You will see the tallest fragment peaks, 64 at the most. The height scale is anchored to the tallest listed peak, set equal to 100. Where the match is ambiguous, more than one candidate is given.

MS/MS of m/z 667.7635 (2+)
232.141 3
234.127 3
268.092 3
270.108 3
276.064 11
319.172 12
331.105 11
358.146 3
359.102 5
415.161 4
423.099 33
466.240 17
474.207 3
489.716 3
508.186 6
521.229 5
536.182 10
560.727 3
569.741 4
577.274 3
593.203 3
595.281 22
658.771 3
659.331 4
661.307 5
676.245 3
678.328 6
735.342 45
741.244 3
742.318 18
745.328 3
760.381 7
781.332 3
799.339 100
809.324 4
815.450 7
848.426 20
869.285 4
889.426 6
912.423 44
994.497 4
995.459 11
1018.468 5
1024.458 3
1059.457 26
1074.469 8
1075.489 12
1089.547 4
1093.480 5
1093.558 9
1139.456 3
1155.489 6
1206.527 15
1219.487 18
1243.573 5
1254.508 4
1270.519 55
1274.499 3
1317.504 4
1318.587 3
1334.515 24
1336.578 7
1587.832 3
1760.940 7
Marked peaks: 232.141 is y2; 276.064 is b2; 319.172 is y3; 359.102 is b3-CH4SO; 423.099 is b3; 466.240 is y4; 508.186 is a4; 521.229 is y9-H2O++; 536.182 is b4; 577.274 is y5-H2O; 593.203 is b5; 595.281 is y5; 676.245 is b6-CH4SO; 735.342 is y7-CH4SO; 742.318 is y6; 781.332 is y7-H2O; 799.339 is y7; 848.426 is y8-CH4SO; 869.285 is b7; 912.423 is y8; 995.459 is y9-CH4SO; 1059.457 is y9; 1155.489 is y10-CH4SO; 1219.487 is y10; 1334.515 is parent
Hits:
1) DC(+57.02)M(+15.99)LGM(+15.99)EFSGR 99%
Mods: carbamidomethylation on C2, oxidation on M3 and oxidation on M6; Molecular formula: C52H83N15O20S3; Theoretical neutral mass: 1333.5101 Da; Precursor error: +1.8 ppm; Backbone bonds with an ion: 9 of 10; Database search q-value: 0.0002; Source protein: Fatty acid synthase (Fasn, P19096); Residues: 1589-1599; Residues the ladder does not order: G10-R11

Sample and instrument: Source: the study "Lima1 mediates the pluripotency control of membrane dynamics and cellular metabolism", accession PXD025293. Source species: Mus musculus. Sample details: treatment: proximity-dependent biotinylation of Lima1 interactors; extract: anti-biotin antibody enrichment of biotinylated peptides. Cleavage enzyme: trypsin. These spectra were measured on timsTOF Pro. Processing: isotope clusters collapsed and converted to charge 1; other peaks left as measured.